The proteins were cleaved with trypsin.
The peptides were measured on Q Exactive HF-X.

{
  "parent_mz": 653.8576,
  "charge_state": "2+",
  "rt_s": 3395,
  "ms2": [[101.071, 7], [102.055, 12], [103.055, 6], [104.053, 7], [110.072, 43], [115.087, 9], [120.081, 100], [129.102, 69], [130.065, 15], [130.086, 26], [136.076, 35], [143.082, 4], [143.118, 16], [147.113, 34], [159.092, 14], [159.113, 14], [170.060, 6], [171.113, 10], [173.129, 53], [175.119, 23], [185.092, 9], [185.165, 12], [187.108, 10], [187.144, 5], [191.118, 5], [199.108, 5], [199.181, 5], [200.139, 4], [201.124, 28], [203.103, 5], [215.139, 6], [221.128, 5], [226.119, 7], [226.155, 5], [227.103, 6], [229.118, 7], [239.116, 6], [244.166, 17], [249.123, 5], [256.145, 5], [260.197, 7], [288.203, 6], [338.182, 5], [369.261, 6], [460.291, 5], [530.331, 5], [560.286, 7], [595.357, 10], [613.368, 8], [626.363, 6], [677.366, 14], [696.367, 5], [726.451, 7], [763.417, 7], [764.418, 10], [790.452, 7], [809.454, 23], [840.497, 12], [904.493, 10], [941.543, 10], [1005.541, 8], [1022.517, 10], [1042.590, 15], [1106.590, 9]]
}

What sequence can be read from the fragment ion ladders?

Precursor m/z 653.8576, charge 2+, neutral mass 1305.701 Da.

y series, read from the C-terminus, starting from water plus a proton (19.018):
y1 175.119: +156.101 = R
y2 288.203: +113.084 = L/I
y4 530.331: +242.128 = possibly E + L/I, or K + N (order not shown)
y5 677.366: +147.035 = M(+15.99)
y6 790.452: +113.086 = L/I
y7 904.493: +114.041 = N
y8 1005.541: +101.048 = T
y9 1106.590: +101.049 = T
From the last y ion up to MH+: 200.12 = possibly L/I + S, or T + V (order not shown)

These steps get as far as [200.12 Da]TTNLM(+15.99)[242.128 Da]LR, leaving the gaps open. Mass does not tell L from I, so L stands for either.

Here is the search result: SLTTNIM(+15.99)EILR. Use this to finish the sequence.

- SL: calculated 200.116, observed 200.12
- EI: calculated 242.127, observed 242.128
Calculated mass 1305.696 Da; observed 1305.701 Da.

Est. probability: 99%
Assignments:
ion	m/z
imm. E	102.055
imm. M	104.053
a2	173.129
y1	175.119
b2	201.124
y2	288.203
y4	530.331
y5-CH4SO	613.368
y5	677.366
y6-CH4SO	726.451
y6	790.452
y7-CH4SO	840.497
y7	904.493
y8-CH4SO	941.543
y8	1005.541
y9-CH4SO	1042.590
y9	1106.590